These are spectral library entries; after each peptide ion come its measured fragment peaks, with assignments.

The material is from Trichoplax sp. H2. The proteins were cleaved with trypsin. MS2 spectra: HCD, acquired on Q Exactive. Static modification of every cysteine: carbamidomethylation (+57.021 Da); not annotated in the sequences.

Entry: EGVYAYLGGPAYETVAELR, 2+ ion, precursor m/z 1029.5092
[
175.119: 15 y1
187.071: 6 b2
187.107: 11
207.113: 7 internal-YA-CO
235.108: 13 internal-YA
240.134: 6
258.144: 5 a3
286.139: 16 b3
288.203: 19 y2
350.135: 22
404.182: 6
421.168: 9
431.192: 17 b4-H2O
446.272: 19
449.203: 16 b4
463.220: 6
492.243: 12 a5
502.229: 22 b5-H2O
520.239: 11 b5
616.377: 17
655.312: 5 a6
665.287: 6 b6-H2O
683.307: 6 b6
688.399: 6 y6
731.408: 6
817.443: 11 y7
830.472: 7
896.468: 5
945.500: 16
1016.532: 21
1117.588: 30
1148.599: 39 y10
1205.625: 37 y11
1262.637: 100 y12
1280.644: 24
1375.723: 39 y13
1409.694: 12
1496.717: 18
1538.778: 30 y14
1609.815: 13 y15
]
How sure: 0.99

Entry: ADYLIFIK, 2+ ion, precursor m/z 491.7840
[
70.066: 12
72.081: 17
74.061: 3
84.045: 4
84.081: 13 K-NH3 immonium
86.097: 100 L/I immonium
96.752: 5
96.759: 21
102.055: 3
110.072: 3
115.086: 3
120.081: 29 F immonium
129.102: 16 y1-H2O
130.086: 4 y1-NH3
136.076: 44 Y immonium
141.065: 15
143.118: 3
147.113: 18 y1
157.133: 13
159.076: 9 a2
173.128: 2
175.118: 3
185.128: 5
185.165: 8
187.071: 9 b2
199.181: 3
201.124: 4
207.011: 3
213.159: 9
244.166: 3
249.160: 4 internal-YL-CO
260.197: 10 y2
277.154: 3 internal-YL
279.169: 4
350.139: 3
374.243: 4 internal-LIF
407.264: 3 y3
520.348: 10 y4
633.433: 4 y5
966.766: 3
]
How sure: 0.99

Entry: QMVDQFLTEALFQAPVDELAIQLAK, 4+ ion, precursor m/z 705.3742
[
213.084: 15 internal-TE-H2O
218.148: 29 y2
220.692: 15
231.096: 17 internal-TE
242.148: 25 internal-IQ
245.075: 16 internal-DE
276.133: 73 internal-QF
302.133: 26 internal-TEA
312.155: 93 internal-PVD
331.231: 56 y3
340.186: 16
347.171: 20 internal-FQA
359.173: 15 b3
389.216: 20 internal-QFL
441.196: 26 internal-PVDE
441.280: 18 y4-H2O
457.178: 16 b4-NH3
459.290: 56 y4
473.228: 19
482.735: 19
537.749: 49
572.373: 88 y5
598.844: 26 y11++
602.256: 22 b5
616.319: 22
643.413: 93 y6
732.303: 26 b6-NH3
749.326: 23 b6
756.495: 31 y7
761.378: 19
808.933: 16
862.404: 18 b7
1000.562: 68 y9
1052.157: 15
1099.612: 19
1163.526: 26 b10
1196.677: 100 y11
1197.699: 62
1267.708: 30 y12
2140.170: 19
]
How sure: 0.99

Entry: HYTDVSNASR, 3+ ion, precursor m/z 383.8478
[
55.055: 7
56.050: 3
60.045: 39 S immonium
70.029: 3
70.066: 19
72.081: 100 V immonium
74.061: 2 T immonium
84.045: 9
84.081: 20
86.097: 19
87.056: 16 N immonium
88.040: 8 D immonium
96.758: 2
102.055: 4
110.072: 40 H immonium
112.087: 4 R-NH3 immonium
116.071: 2
129.102: 18
130.086: 4
136.076: 14 Y immonium
147.113: 4
158.092: 9 y1-NH3
175.119: 15 y1
202.082: 4 internal-SN
207.093: 5
216.637: 4
245.126: 3 y2-NH3
259.120: 2 y5-NH3++
262.151: 11 y2
273.135: 10 a2
285.636: 2
301.129: 23 b2
333.187: 21 y3
340.140: 4
387.199: 5
402.177: 2 b3
430.204: 8 y4-NH3
447.231: 16 y4
517.201: 19 b4
534.258: 8 y5
]
How sure: 0.99

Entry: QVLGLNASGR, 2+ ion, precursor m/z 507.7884
[
72.081: 53 V immonium
74.061: 9
84.045: 15 Q-NH3 immonium
84.081: 37
86.097: 100 L/I immonium
87.056: 15 N immonium
88.040: 15
101.071: 10 a1
102.055: 17
110.071: 47
120.081: 20
129.102: 47
130.086: 14
136.075: 32
143.118: 11
147.113: 26
175.119: 38 y1
182.129: 25
183.113: 22
186.124: 8
189.087: 12
200.139: 30 a2
210.123: 16 b2-H2O
217.082: 15
228.133: 12 b2
271.139: 10
319.172: 7 y3
324.192: 11 b3-NH3
350.146: 25
381.214: 9 b4-NH3
401.714: 11
403.228: 9
498.784: 30 prec-H2O++
502.299: 23
504.254: 22 y5
546.289: 9
631.362: 8
665.361: 28
674.358: 31 y7
787.444: 34 y8
]
How sure: 0.99